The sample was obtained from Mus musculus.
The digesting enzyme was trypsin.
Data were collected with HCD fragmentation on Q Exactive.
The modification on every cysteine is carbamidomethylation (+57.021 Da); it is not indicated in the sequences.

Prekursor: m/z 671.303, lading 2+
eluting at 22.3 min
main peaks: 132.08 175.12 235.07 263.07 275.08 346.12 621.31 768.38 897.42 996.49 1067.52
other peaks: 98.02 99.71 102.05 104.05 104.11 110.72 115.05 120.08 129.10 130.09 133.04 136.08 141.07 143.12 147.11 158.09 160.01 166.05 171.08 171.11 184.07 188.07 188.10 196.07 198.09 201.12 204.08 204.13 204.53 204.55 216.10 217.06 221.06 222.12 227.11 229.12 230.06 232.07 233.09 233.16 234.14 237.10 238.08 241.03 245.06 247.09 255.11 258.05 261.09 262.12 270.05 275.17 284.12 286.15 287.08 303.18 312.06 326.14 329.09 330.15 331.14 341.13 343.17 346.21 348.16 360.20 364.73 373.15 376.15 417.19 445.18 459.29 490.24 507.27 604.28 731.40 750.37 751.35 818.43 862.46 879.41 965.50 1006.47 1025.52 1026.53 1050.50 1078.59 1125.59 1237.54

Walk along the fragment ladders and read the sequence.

With a charge of 2+, the precursor at m/z 671.303 amounts to 1340.591 Da as a neutral molecule.

Start at 19.018 (water plus a proton) and follow the y series from the C-terminus:
y1 175.12: +156.10 = R
y2 303.18: +128.06 = Q
y3 360.20: +57.02 = G
y4 507.27: +147.07 = F
y5 621.31: +114.04 = N
y6 768.38: +147.07 = F
y7 897.42: +129.04 = E
y8 996.49: +99.07 = V
y9 1067.52: +71.03 = A
What remains between the final y ion and the whole peptide (MH+)? 274.08 = tentatively C(+57.02) + N, order unknown

Starting from a proton (1.007), the b series reads from the N-terminus:
b2 275.08: +274.07 = tentatively C(+57.02) + N, order unknown
b3 346.12: +71.04 = A
b4 445.18: +99.06 = V

Partial sequence: <274.07>AVEFNFGQR.

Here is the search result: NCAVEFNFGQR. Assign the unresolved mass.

Gap 274.07 -> NC(cam) (274.074)
Calculated mass 1340.593 Da; observed 1340.591 Da.

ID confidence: 0.99
Explained peaks: y1 175.12 | y2 303.18 | y3 360.20 | y4 507.27 | y5 621.31 | y6 768.38 | y7 897.42 | y8 996.49 | y9 1067.52 | b2 275.08 | b3 346.12 | b4 445.18 | y1-17 158.09 | y2-17 286.15 | y3-17 343.17 | y4-17 490.24 | y5-17 604.28 | y6-17 751.35 | y7-18 879.41 | y9-17 1050.50 | b2-17 258.05 | b3-17 329.09 | a2 247.09 | a4 417.19 | internal-AV-28 143.12 | internal-AV 171.11 | internal-VE-28 201.12 | internal-CA-28 204.08 | internal-VE 229.12 | internal-CA 232.07 | internal-FN 262.12 | internal-CAV 331.14 | Imm-E 102.05 | Imm-F 120.08 | Imm-C(cam) 133.04